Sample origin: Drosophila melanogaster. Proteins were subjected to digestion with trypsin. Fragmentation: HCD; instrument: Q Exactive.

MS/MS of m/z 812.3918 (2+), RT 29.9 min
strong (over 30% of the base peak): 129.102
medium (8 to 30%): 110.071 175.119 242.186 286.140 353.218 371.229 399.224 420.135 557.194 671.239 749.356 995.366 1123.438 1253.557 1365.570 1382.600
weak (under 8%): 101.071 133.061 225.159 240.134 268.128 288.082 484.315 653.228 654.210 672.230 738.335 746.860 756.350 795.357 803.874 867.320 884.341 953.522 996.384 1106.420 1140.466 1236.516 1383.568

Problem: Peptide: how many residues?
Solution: 14 residues long.

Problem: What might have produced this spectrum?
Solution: LKELQQNVNHN(deam)GDN (high)

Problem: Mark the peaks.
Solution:
imm. Q: 101.071
imm. H: 110.071
y1: 133.061
b2-NH3: 225.159
b2: 242.186
y3-NH3: 288.082
b3-H2O: 353.218
b3: 371.229
y4: 420.135
b4: 484.315
y5: 557.194
y6-H2O: 653.228
y6-NH3: 654.210
y6: 671.239
prec-NH3++: 803.874
y8-NH3: 867.320
y8: 884.341
y10-NH3: 1123.438
y10: 1140.466
y11-NH3: 1236.516
y11: 1253.557
y12-NH3: 1365.570
y12: 1382.600

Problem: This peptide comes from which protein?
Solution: Eukaryotic translation initiation factor 4H (eIF4H1, X2JC79), residues 375 to 388 (other genes whose proteins hold it: 2).

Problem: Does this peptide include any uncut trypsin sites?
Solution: The sequence shows 1: after K2.

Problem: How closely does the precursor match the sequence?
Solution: Compared with the calculated m/z (812.3897), the error amounts to +2.6 ppm.

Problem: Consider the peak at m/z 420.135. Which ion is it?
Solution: The peak at m/z 420.135 belongs to y4, i.e. the last 4 residues (NGDN), charge 1+.